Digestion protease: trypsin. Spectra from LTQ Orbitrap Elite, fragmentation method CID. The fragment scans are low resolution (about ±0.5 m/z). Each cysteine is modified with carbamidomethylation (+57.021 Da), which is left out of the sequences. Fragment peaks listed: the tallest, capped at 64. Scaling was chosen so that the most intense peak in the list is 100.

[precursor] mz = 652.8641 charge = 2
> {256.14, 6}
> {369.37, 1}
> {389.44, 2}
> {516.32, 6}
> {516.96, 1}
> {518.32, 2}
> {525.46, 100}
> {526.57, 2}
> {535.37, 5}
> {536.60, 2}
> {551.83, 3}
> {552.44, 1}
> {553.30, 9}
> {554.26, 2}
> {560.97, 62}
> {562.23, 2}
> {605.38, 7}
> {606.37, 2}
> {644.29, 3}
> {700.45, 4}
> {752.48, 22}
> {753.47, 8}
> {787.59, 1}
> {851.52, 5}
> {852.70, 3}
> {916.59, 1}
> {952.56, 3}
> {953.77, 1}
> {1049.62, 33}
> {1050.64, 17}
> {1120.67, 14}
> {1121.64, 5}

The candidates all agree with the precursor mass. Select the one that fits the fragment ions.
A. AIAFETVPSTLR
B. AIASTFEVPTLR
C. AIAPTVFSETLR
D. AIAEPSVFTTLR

AIAPTVFSETLR, labeled C. Matching the b and y ions to the spectrum gives 7 for A, 7 for B, 15 for C and 7 for D.

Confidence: very high
Peak annotations: {"256.14": "b3", "516.32": "y9-H2O++", "518.32": "y4", "525.46": "y9++", "535.37": "b6-H2O", "551.83": "y10-H2O++", "553.30": "b6", "554.26": "b6 13C", "560.97": "y10++", "605.38": "y5", "606.37": "y5 13C", "700.45": "b7", "752.48": "y6", "753.47": "y6 13C", "851.52": "y7", "852.70": "y7 13C", "916.59": "b9", "952.56": "y8", "1049.62": "y9", "1050.64": "y9 13C", "1120.67": "y10", "1121.64": "y10 13C"}